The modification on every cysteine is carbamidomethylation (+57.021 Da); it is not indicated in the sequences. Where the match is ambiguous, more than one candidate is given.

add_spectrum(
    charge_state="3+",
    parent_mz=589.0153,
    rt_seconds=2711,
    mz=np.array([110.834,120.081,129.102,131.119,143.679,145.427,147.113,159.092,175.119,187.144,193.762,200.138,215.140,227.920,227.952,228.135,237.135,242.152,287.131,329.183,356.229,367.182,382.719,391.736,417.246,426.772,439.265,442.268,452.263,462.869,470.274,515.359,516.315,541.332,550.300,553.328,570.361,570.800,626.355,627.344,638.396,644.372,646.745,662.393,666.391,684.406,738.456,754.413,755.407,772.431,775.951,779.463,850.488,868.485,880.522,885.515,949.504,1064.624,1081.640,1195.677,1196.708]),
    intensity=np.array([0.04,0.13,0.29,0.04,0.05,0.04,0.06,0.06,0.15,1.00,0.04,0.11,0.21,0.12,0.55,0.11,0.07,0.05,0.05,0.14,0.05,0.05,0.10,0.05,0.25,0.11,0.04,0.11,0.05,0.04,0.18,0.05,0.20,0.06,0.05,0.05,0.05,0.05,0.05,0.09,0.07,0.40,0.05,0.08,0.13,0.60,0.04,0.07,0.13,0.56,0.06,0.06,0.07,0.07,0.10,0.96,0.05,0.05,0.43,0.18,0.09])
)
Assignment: TINLKNPVLQQVLER
Conf.: confident
Other candidates: none found
Formula: C78H137N23O23 | Calculated monoisotopic mass: 1764.0258 Da | Precursor mass error: -1.0 ppm | Matched intensity: 74% | Protein: Non-syndromic hearing impairment protein 5 isoform X1 (Dfna5, A0AAX6SJU2) | Precursor neutral mass: 1764.024 Da
Peak labels:
y1 175.119
a2 187.144
IN-CO internal 200.138
b2 215.140
IN internal 228.135
LQ internal 242.152
y2-NH3 287.131
b3 329.183
NLK internal 356.229
b7-NH3 2+ 382.719
y3 417.246
KNPV internal 439.265
b4 442.268
NLKN internal 470.274
y4 516.315
b5-NH3 553.328
b5 570.361
y5-H2O 626.355
y5-NH3 627.344
y5 644.372
y11 2+ 662.393
b6-H2O 666.391
b6 684.406
y6-H2O 754.413
y6-NH3 755.407
y6 772.431
y13 2+ 775.951
y7-NH3 868.485
b8 880.522
y7 885.515
y9-NH3 1064.624
y9 1081.640
y10 1195.677

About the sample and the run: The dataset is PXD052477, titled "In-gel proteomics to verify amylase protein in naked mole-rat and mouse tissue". The study's record names Mus musculus and Heterocephalus glaber. Recorded for this sample: extract: in-gel tryptic digest. Digested with trypsin. Instrument and fragmentation method: Orbitrap Exploris 480, HCD.